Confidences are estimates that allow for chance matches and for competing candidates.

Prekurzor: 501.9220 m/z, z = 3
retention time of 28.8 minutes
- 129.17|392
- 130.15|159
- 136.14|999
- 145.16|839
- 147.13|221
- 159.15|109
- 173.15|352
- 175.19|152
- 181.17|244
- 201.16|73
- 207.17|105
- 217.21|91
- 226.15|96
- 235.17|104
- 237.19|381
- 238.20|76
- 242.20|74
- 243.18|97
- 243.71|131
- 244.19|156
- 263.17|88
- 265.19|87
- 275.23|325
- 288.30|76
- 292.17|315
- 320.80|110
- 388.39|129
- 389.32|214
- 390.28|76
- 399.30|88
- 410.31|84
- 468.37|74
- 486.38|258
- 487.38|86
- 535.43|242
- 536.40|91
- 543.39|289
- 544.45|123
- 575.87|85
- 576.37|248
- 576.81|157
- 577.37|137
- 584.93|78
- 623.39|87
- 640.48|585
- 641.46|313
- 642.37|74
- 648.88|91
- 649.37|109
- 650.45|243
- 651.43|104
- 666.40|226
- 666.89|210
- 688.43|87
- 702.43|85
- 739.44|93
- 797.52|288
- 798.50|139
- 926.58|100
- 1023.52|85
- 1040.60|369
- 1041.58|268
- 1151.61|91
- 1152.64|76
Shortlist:
1) TAYQNEFDFLKK (confidence 99%)
Mods: none
Elemental formula: C70H102N16O21
Theoretical neutral mass: 1502.7405 Da
Mass error: +2.4 ppm
Explained intensity: 49%
Bonds covered: 11 of 11
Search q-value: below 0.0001
Organism: Nitrosopumilus maritimus
Precursor neutral mass: 1502.744 Da
Residues whose order the peaks leave open: none
Ions assigned: 129.17 y1-H2O | 136.14 imm. Y | 145.16 a2 | 147.13 y1 | 173.15 b2 | 275.23 y2 | 388.39 y3 | 399.30 y6 2+ | 468.37 y11 3+ | 535.43 y4 | 536.40 y4 13C | 575.87 y9-H2O 2+ | 584.93 y9 2+ | 650.45 y5 | 651.43 y5 13C | 666.40 y10 2+ | 797.52 y6 | 798.50 y6 13C | 926.58 y7 | 1023.52 y8-NH3 | 1040.60 y8 | 1041.58 y8 13C | 1151.61 y9-NH3 | 1152.64 y9-NH3 13C

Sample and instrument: The specimen is from Nitrosopumilus maritimus SCM1. Conditions of this sample: strain: SCM1; material: whole cells; medium: trace metal clean medium with 1 mM ammonia. The digesting enzyme was trypsin. The measurements were made on Orbitrap Fusion. Fragment masses are of low resolution, good to about 0.5 m/z.